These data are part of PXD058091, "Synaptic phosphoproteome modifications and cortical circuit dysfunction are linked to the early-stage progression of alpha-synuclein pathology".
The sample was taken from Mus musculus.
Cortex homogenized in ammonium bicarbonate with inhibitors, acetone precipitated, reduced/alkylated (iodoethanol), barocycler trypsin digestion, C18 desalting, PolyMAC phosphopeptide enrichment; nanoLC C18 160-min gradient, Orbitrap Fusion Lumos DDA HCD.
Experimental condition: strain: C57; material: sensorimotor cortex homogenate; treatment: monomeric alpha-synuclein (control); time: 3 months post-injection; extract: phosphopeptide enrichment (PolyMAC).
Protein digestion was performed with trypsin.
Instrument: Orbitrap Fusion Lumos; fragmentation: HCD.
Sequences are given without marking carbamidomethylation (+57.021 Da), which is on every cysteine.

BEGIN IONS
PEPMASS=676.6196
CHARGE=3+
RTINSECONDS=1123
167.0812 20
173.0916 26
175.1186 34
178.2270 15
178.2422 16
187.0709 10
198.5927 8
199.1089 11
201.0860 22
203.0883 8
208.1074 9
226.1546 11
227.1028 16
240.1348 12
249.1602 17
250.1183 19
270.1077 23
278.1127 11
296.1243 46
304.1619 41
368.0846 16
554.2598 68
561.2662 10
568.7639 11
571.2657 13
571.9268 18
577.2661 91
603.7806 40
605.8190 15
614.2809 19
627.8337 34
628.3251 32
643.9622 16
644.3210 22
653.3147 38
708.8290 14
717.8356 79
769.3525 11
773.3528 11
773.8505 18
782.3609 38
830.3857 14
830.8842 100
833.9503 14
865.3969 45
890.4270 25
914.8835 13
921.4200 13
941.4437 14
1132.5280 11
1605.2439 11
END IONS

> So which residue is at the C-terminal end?
R (arginine).

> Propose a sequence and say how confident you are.
1. AES[Phospho]PEEVACRKEEEER 0.99

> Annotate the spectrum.
175.1186 (y1 +R) | 304.1619 (y2 +E) | 603.7806 (y9++) | 653.3147 (y10++ +V) | 717.8356 (y11++ +E) | 782.3609 (y12++ +E) | 830.8842 (y13++ +P) | 554.2598 (y13+++) | 201.0860 (b2 +AE) | 368.0846 (b3 +S[Phospho]) | 708.8290 (y11-H2O++) | 773.3528 (y12-H2O++) | 773.8505 (y12-NH3++) | 865.3969 (y14-H3PO4++) | 270.1077 (b3-H3PO4) | 173.0916 (a2) | 643.9622 (precursor-H3PO4+++) | 199.1089 (int PE-CO) | 227.1028 (int PE)